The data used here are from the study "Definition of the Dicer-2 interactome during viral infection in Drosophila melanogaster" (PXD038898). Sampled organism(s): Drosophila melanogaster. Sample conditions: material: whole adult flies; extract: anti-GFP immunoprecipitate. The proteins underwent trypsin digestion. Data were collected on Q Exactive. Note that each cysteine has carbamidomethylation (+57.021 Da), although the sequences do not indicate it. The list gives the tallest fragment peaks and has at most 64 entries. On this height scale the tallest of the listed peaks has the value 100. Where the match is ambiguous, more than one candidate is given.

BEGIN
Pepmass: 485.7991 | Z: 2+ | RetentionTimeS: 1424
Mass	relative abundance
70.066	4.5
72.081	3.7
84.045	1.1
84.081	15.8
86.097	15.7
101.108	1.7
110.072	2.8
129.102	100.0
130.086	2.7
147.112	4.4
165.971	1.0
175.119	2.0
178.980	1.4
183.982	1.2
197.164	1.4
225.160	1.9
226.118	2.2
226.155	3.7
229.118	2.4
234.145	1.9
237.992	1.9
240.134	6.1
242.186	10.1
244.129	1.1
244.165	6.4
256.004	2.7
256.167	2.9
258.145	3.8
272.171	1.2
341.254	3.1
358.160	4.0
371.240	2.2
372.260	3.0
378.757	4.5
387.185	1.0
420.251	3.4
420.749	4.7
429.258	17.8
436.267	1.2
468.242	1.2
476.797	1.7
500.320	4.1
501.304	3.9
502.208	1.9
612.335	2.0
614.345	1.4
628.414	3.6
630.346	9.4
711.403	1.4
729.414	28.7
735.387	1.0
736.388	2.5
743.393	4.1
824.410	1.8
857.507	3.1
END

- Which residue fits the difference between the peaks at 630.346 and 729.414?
  The step is 99.068; valine (V) has residue mass 99.068 and matches it.

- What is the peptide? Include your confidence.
  * IKVEEKPK 99%

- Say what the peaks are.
  y(1)-H2O at 129.10, y(6) at 729.41, y(7)^2+ at 429.26, immonium K-NH3 at 84.08, immonium L/I at 86.10, b(2) at 242.19, y(5) at 630.35, y(2) at 244.17, int EK-H2O at 240.13, y(7)-NH3^2+ at 420.75, immonium P at 70.07, y(1) at 147.11, int VEE at 358.16, y(4) at 501.30, int EK at 258.15, y(2)-H2O at 226.16, immonium V at 72.08, y(7)-H2O^2+ at 420.25, y(7) at 857.51, b(3) at 341.25, y(3) at 372.26, y(1)-NH3 at 130.09, int VE at 229.12, y(5)-H2O at 612.34, b(2)-NH3 at 225.16, precursor-H2O^2+ at 476.80, immonium K at 101.11, y(6)-H2O at 711.40, immonium E-H2O at 84.05, int EEK at 387.19

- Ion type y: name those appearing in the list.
  y1, y2, y3, y4, y5, y6 and y7.

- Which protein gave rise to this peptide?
  Uncharacterized protein (CG12608, C5I7E2), residues 328 to 335; it is shared, with other genes numbering 1.

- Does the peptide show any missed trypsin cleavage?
  The sequence shows 1: after K2.

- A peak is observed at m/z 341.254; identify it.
  m/z 341.254 is b(3): the first 3 residues (IKV), charge 1+.